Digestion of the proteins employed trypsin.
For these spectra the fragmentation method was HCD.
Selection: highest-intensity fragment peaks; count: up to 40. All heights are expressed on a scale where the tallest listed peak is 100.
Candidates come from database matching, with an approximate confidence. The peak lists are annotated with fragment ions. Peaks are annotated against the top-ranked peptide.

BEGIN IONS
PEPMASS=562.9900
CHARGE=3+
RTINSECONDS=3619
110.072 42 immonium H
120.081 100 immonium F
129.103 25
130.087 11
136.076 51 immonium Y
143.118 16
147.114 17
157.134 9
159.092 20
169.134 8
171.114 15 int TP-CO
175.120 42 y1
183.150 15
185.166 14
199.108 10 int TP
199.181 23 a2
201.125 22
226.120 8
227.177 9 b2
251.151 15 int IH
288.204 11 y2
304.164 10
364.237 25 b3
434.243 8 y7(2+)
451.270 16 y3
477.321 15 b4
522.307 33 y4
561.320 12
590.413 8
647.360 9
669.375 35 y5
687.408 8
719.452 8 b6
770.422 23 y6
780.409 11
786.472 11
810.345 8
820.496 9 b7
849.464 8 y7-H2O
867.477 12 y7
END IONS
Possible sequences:
1) LIHLLETPTFAYLR (confident)
Mods: none; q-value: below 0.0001; Measured neutral mass: 1685.948 Da